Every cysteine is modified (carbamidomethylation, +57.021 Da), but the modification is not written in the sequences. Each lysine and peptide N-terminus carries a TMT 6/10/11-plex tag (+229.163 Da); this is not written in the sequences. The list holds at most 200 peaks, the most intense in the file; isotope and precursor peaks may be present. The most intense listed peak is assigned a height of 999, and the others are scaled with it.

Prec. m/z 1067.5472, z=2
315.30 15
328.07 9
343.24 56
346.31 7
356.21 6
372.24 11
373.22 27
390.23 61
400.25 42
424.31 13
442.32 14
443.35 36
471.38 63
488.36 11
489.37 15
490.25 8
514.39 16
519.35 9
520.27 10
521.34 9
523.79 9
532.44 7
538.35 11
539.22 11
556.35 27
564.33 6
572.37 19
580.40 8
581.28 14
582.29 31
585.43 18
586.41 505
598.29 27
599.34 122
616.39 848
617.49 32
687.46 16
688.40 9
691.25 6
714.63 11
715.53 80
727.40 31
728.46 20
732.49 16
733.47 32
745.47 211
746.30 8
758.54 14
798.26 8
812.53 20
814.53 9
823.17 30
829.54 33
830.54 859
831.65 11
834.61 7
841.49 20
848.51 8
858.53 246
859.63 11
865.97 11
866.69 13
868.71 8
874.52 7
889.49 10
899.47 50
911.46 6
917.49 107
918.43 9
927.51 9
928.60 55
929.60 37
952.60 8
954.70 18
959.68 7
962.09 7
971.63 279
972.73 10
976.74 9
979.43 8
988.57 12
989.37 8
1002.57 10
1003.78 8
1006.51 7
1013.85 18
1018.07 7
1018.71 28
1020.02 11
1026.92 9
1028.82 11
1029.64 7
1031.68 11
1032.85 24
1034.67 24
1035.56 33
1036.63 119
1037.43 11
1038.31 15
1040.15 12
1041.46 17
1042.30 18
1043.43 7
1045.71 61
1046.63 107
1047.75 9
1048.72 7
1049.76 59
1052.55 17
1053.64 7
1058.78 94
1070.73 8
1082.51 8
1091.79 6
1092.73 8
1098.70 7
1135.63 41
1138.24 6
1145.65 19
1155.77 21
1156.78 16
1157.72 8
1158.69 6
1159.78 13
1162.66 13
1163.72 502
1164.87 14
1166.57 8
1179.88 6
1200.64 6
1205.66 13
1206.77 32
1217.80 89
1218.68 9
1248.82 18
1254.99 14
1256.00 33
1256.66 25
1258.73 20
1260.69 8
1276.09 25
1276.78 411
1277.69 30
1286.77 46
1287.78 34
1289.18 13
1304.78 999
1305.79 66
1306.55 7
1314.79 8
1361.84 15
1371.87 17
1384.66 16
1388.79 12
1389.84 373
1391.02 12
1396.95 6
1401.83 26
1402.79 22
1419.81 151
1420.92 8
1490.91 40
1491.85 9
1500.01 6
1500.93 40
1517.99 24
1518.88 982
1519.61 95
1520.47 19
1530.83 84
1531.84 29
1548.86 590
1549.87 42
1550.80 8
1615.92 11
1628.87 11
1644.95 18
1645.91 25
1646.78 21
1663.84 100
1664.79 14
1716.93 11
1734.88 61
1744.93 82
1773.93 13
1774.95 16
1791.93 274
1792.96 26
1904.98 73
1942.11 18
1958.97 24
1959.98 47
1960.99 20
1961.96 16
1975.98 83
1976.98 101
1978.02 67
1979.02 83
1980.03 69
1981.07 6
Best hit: LGADEDSFVILEPETNR [confident, 99%]
Mods: only the fixed ones
Theoretical neutral mass: 2133.0793 Da
Error: +0.3 ppm
Protein: Claspin (CLSPN, Q9HAW4)
Protein positions: 510-526
Protein's organism: Homo sapiens
Identified fragments: 390.23 y3, 616.39 y5, 745.47 y6, 858.53 y7, 971.63 y8, 1217.80 y10, 1304.78 y11, 1419.81 y12, 1548.86 y13, 1663.84 y14, 1734.88 y15, 1791.93 y16, 343.24 b1, 400.25 b2, 471.38 b3, 586.41 b4, 715.53 b5, 830.54 b6, 917.49 b7, 1163.72 b9, 1276.78 b10, 1389.84 b11, 1518.88 b12, 1744.93 b14, 1959.98 b16, 373.22 y3-NH3, 599.34 y5-NH3, 727.40 y6-H2O, 841.49 y7-NH3, 1286.77 y11-H2O, 1401.83 y12-H2O, 1530.83 y13-H2O, 1645.91 y14-H2O, 899.47 b7-H2O, 1046.63 b8-H2O, 1500.93 b12-H2O, 443.35 a3, 1036.63 a8, 1135.63 a9, 1490.91 a12, 1058.78 parent-H2O^2, 617.49 y5 M+1, 746.30 y6 M+1, 831.65 b6 M+1, 859.63 y7 M+1, 918.43 b7 M+1, 972.73 y8 M+1, 1047.75 b8-H2O M+1, 1164.87 b9 M+1, 1218.68 y10 M+1, 1277.69 b10 M+1, 1305.79 y11 M+1, 1391.02 b11 M+1, 1420.92 y12 M+1, 1549.87 y13 M+1, 1664.79 y14 M+1, 1792.96 y16 M+1, 1960.99 b16 M+1

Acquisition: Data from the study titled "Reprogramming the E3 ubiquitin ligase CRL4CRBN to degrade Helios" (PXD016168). Taxon: Homo sapiens. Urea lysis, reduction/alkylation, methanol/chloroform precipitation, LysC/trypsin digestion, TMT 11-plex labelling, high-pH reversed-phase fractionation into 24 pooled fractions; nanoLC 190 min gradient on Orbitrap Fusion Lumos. Sample details: run type: fraction series; strain: Jurkat; material: cells; health: T-cell acute lymphoblastic leukemia cell line; time: 4 hours; tmt channels: vehicle (DMSO) x3, ALV1 1 µM, ALV2 1 µM; fraction: 12. The proteins underwent trypsin digestion. Fragmentation was carried out by CID, with Orbitrap Fusion Lumos as the instrument. The fragment scans are low resolution (about ±0.5 m/z).